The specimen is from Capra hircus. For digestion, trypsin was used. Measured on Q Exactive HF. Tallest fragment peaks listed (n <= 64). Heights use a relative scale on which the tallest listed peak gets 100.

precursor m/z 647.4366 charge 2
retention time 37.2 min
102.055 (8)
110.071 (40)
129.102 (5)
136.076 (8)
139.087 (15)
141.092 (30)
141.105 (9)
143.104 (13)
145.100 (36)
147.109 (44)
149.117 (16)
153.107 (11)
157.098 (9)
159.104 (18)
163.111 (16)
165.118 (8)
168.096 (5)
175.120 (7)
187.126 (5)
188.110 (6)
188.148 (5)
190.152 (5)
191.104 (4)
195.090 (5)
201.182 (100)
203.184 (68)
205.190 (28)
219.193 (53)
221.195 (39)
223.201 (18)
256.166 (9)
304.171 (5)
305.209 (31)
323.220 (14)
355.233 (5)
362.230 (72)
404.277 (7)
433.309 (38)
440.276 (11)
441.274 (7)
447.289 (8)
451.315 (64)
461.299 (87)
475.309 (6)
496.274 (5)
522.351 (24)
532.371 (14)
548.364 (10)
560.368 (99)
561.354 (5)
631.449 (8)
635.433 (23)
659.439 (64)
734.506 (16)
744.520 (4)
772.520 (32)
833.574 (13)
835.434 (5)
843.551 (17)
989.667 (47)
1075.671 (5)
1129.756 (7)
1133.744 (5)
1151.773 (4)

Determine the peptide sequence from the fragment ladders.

The precursor is at m/z 647.4366, its charge is 2+, and its neutral mass is 1292.859 Da.

y ions in order from the C-terminus, measured from water plus a proton (19.018):
y1 451.315: +432.297 = K(+304.21)
y2 522.351: +71.036 = A
y3 635.433: +113.082 = L/I
y4 734.506: +99.073 = V
y5 833.574: +99.068 = V
Taking the last y ion from MH+ leaves 460.29 = a gap that fits R, or G + V, after taking off the terminal +304.21 (order open)

The b ladder begins at 1.007 (a proton) and is read from the N-terminus:
b1 362.230: +361.223 = G with the terminal +304.21
b2 461.299: +99.069 = V
b3 560.368: +99.069 = V
b4 659.439: +99.071 = V
b5 772.520: +113.081 = L/I
b6 843.551: +71.031 = A
What is left from the last b ion to MH+ less water: 432.30 = K(+304.21)

With a calculated mass of 1292.864 Da, [iTRAQ8plex]-GVVVLAK[iTRAQ8plex] is the matched peptide. The mass differences alone cannot distinguish L from I.

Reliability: confident, 99%
Peaks accounted for:
451.32	y1
522.35	y2
635.43	y3
734.51	y4
833.57	y5
362.23	b1
461.30	b2
560.37	b3
659.44	b4
772.52	b5
843.55	b6
433.31	a2
532.37	a3
744.52	a5
305.21	whole tag